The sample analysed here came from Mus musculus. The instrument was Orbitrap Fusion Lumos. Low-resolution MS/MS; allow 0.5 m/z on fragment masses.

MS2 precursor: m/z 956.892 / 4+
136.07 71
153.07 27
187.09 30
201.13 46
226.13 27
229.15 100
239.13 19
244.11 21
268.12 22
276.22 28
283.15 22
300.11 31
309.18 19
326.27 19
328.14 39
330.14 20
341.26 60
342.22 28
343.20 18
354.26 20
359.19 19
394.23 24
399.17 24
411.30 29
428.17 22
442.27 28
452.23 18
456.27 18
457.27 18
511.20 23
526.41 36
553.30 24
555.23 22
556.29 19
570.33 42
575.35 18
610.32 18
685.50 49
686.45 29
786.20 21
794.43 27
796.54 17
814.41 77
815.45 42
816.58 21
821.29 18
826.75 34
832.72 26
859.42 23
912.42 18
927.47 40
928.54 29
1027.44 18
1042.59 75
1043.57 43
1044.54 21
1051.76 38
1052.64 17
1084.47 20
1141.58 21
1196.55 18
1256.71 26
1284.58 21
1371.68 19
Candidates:
- GPQQDSDS[Phospho]DDGEALGGNPMVAGFQDDVDIEDQTHGK [0.70]
- GPQQDS[Phospho]DSDDGEALGGNPMVAGFQDDVDIEDQTHGK [0.30]
Positional isomers that this scan does not fully resolve.
Protein: Rab-like protein 6 (Rabl6, Q5U3K5); Location: 431-466; Protein's organism: Mus musculus
What each peak is under the best match: 341.26 [y3], 442.27 [y4], 570.33 [y5], 685.50 [y6], 814.41 [y7], 927.47 [y8], 1042.59 [y9], 1141.58 [y10], 1256.71 [y11], 1371.68 [y12], 1051.76 [y19^2], 283.15 [b3], 411.30 [b4], 526.41 [b5], 553.30 [y5-NH3], 394.23 [b4-NH3], 912.42 [b9-H3PO4], 1027.44 [b10-H3PO4], 1084.47 [b11-H3PO4], 1284.58 [b13-H3PO4], 815.45 [y7 iso1], 928.54 [y8 iso1], 1043.57 [y9 iso1]